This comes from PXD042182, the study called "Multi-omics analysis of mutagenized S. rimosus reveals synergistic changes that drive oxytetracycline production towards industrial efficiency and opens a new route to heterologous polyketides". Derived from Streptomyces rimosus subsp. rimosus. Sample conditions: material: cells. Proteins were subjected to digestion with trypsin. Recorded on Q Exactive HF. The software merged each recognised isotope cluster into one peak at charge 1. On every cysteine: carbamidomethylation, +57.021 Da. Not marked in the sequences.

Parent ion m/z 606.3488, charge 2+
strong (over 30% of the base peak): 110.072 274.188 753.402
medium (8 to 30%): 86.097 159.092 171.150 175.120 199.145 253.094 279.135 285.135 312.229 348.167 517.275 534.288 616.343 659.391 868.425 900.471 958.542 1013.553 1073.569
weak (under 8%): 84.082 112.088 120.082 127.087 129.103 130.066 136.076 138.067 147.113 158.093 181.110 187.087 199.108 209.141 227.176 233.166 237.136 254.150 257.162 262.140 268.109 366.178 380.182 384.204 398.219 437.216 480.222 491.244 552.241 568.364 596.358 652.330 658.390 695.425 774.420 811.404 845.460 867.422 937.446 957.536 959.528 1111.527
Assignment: VVLFHVGADVR
ID confidence: 99%
Chemical formula: C56H90N16O14 | Calculated monoisotopic mass: 1210.6822 Da | Share of listed intensity explained: 60% | Bond coverage: 7 of 10 | Neutral mass: 1210.683 Da | Residues the ladder does not order: G7-D9
Interpreted peaks: 86.097 -> immonium L/I, 110.072 -> immonium H, 112.088 -> immonium R-NH3, 120.082 -> immonium F, 158.093 -> y1-NH3, 171.150 -> a2, 175.120 -> y1, 199.145 -> b2, 209.141 -> internal HV-CO, 237.136 -> internal HV, 257.162 -> y2-NH3, 274.188 -> y2, 285.135 -> internal FH, 312.229 -> b3, 384.204 -> internal FHV, 398.219 -> internal LFH, 517.275 -> y5, 568.364 -> a5, 596.358 -> b5, 616.343 -> y6, 695.425 -> b6, 753.402 -> y7, 900.471 -> y8, 1013.553 -> y9